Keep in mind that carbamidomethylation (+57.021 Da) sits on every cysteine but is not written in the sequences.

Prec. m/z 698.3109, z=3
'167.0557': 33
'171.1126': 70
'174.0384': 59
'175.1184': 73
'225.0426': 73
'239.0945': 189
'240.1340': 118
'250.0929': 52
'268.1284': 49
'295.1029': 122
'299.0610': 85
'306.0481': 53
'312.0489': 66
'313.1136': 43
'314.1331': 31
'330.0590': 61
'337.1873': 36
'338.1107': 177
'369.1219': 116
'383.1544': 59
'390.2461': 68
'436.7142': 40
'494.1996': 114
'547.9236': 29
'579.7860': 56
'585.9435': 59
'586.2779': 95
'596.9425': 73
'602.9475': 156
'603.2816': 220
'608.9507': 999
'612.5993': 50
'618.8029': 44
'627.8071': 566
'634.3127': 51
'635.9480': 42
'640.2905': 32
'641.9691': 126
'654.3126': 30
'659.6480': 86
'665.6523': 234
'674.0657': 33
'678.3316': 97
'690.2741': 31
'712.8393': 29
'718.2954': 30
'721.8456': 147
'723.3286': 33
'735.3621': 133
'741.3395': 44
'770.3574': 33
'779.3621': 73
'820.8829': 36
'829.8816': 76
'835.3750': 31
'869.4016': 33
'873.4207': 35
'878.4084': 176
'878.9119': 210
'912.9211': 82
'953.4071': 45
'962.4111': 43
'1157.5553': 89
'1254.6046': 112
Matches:
  AVS[+79.9663]PTDSTPPSTHTEDSKR, 99%
Mods: phosphorylation on S3 | Matched intensity: 48% | Bonds covered: 13 of 18 | Residues whose order the peaks leave open: A1-V2, P10-T12, E15-D16, S17-K18
Labelled peaks: 627.8071: y11 2+, 665.6523: parent-H3PO4 3+, 878.9119: y16 2+ M+1, 338.1107: b3, 878.4084: y16 2+, 721.8456: y13 2+, 735.3621: y6, 240.1340: b3-H3PO4, 1254.6046: y11, 678.3316: y12 2+, 586.2779: y16 3+ M+1, 1157.5553: y10, 912.9211: y17-H3PO4 2+, 829.8816: y15 2+, 175.1184: y1, 779.3621: y14 2+, 171.1126: b2, 390.2461: y3, 585.9435: y16 3+, 634.3127: y5, 741.3395: b8-H3PO4, 618.8029: y11-H2O 2+, 436.7142: y7 2+, 337.1873: b4-H3PO4, 820.8829: y15-H2O 2+, 770.3574: y14-H2O 2+, 869.4016: y16-H2O 2+, 640.2905: b7-H3PO4, 314.1331: int PTD, 712.8393: y13-H2O 2+

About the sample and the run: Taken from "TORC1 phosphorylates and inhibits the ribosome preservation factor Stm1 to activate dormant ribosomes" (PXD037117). Species in the dataset: Saccharomyces cerevisiae and Homo sapiens. Sample conditions: extract: phosphopeptides (Fe(III)-IMAC enrichment). The mass spectrometer used for acquisition was Orbitrap Fusion Lumos.